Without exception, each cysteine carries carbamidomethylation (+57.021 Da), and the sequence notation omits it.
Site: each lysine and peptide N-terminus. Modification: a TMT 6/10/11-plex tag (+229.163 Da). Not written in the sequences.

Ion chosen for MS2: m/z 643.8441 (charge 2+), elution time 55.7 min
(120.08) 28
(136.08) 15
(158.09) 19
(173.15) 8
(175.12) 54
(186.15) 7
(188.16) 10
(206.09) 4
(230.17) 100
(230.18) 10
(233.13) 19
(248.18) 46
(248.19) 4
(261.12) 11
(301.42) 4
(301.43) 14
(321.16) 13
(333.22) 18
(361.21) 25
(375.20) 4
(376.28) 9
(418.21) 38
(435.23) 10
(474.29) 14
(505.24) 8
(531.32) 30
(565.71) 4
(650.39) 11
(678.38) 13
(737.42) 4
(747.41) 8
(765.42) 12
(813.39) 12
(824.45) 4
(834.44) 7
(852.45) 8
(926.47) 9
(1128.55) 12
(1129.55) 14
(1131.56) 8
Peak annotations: 175.12 = y1 +R, 435.23 = y3 +PY, 813.39 = y7, 926.47 = y8 +L, 361.21 = b1 +M, 474.29 = b2 +L, 531.32 = b3 +G, 678.38 = b4 +F, 765.42 = b5 +S, 852.45 = b6 +S, 158.09 = y1-17, 321.16 = y2-17, 418.21 = y3-17, 505.24 = y4-17, 747.41 = b5-18, 834.44 = b6-18, 333.22 = a1, 650.39 = a4, 737.42 = a5, 824.45 = a6, 233.13 = internal PY-28, 261.12 = internal PY, 120.08 = F immonium, 136.08 = Y immonium, 230.17 = tag ion
Ranking:
1) MLGFSSPYR [99%]
Modified residues: only the fixed ones
Theoretical neutral mass: 1285.6692 Da
Precursor mass error: +3.5 ppm
Bond coverage: 7 of 8
Protein: Transmembrane protein 229A (Tmem229a, B9EJI9)
Order taken from the database: P7-Y8

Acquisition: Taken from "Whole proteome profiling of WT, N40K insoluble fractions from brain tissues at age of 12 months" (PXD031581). Derived from Mus musculus. Recorded for this sample: run type: fraction series; material: hippocampus; time: 12 months of age; extract: RIPA-insoluble fraction (8 M urea, 2% SDS); tmt mix: wild type and N40K transgenic; fraction: 33. The protein sample was treated with trypsin for digestion. The instrument was Q Exactive HF, and the fragmentation method was HCD.